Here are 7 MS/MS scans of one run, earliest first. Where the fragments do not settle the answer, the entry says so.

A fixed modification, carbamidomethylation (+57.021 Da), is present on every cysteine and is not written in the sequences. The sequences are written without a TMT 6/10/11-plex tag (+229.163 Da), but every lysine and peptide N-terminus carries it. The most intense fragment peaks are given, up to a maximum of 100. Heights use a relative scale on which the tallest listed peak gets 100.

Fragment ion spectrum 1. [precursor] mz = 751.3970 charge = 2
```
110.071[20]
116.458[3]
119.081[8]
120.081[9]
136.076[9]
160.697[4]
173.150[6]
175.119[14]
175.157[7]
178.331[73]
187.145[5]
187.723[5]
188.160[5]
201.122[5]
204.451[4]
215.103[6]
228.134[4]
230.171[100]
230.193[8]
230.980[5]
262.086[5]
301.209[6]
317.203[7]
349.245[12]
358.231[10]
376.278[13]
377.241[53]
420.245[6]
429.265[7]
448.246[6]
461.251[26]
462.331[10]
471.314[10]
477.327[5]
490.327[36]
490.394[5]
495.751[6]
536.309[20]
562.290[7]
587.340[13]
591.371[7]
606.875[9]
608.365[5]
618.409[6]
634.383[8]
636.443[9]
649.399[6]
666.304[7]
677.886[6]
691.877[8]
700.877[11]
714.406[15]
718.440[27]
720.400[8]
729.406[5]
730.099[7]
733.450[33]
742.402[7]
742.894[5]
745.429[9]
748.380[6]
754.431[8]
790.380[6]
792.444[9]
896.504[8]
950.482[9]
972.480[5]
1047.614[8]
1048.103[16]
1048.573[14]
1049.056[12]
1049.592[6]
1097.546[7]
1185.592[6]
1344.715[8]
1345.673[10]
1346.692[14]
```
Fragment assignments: imm(Y) (136.076) | tag ion (230.171) | b(1) (317.203) | a(2) (420.245) | b(2) (448.246) | y(2) (477.327) | b(3) (562.290) | y(3) (591.371) | b(7) 2+ (691.877) | precursor-H2O 2+ (742.402) | precursor-NH3 2+ (742.894) | b(4) (748.380) | y(4) (754.431) | y(7) (1185.592)
First choice: SMNWYNKT 0.90
Theoretical neutral mass: 1500.7801 Da
Error: -0.4 ppm
Taxon: Homo sapiens
Order taken from the database: none

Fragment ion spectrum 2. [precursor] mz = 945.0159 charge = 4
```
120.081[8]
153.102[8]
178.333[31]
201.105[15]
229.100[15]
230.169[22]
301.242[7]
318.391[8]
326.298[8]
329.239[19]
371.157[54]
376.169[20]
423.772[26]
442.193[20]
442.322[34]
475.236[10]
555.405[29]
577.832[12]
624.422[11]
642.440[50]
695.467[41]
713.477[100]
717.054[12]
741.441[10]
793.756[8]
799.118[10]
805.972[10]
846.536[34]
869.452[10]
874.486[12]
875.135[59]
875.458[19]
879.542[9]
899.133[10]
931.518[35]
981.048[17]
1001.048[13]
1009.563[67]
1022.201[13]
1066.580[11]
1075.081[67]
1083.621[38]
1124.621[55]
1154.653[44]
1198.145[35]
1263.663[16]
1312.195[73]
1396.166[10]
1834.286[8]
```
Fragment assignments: nothing assigned
First choice: unknown

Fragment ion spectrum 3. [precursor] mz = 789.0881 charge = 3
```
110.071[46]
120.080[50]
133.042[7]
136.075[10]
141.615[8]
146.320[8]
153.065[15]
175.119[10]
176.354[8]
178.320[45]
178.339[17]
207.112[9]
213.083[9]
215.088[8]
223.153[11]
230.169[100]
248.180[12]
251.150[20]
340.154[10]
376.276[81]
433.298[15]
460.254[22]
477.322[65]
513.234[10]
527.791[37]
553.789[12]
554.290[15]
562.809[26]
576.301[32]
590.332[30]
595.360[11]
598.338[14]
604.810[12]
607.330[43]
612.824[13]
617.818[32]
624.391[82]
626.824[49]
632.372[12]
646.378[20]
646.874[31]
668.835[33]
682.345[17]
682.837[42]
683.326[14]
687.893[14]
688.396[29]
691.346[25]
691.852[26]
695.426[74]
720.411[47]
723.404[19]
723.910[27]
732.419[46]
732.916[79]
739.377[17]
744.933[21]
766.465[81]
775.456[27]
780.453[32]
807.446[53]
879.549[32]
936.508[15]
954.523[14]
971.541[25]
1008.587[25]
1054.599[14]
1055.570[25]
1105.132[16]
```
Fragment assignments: nothing assigned
First choice: not identified

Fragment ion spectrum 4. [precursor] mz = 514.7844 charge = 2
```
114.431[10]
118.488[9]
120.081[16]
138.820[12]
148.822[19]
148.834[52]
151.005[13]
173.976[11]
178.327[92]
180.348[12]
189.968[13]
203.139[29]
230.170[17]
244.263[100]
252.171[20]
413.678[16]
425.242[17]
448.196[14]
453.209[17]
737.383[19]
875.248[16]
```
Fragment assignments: nothing assigned
First choice: not identified

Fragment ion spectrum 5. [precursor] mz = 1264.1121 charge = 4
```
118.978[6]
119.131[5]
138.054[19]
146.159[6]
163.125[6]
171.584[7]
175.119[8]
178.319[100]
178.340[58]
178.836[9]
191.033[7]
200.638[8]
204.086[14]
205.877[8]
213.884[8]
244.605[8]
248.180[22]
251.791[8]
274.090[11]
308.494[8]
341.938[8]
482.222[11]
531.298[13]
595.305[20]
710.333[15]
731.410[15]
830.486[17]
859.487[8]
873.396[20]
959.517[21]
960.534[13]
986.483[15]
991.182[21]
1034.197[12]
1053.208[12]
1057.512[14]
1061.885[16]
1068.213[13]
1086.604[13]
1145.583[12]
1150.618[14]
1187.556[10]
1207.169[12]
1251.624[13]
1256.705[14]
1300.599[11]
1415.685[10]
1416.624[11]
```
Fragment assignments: nothing assigned
First choice: unidentified

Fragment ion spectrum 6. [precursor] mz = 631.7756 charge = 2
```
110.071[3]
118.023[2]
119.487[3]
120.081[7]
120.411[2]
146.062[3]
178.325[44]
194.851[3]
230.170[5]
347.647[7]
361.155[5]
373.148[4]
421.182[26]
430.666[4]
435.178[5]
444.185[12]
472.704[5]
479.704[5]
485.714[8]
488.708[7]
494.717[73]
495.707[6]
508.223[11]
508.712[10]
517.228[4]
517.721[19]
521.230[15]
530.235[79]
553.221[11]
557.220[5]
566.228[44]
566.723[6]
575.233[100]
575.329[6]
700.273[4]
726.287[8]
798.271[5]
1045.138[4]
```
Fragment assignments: nothing assigned
First choice: no reliable match

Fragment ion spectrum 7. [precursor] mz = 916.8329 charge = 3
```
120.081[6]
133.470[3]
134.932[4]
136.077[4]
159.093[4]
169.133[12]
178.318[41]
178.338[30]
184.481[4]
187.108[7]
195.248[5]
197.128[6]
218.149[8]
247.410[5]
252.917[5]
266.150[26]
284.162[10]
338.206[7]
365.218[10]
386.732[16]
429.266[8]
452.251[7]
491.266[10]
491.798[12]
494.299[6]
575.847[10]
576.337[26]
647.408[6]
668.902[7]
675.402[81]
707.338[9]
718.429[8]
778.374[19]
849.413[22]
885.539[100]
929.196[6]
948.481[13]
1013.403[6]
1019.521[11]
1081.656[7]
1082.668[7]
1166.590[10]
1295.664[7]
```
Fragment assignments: nothing assigned
First choice: no confident match

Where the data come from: The sample was sourced from Homo sapiens. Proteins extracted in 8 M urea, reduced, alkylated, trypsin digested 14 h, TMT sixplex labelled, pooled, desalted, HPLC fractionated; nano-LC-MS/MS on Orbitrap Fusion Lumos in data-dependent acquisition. The sample: material: cultured cells. The digestion used trypsin. Acquisition details: instrument Orbitrap Fusion Lumos, fragmentation HCD.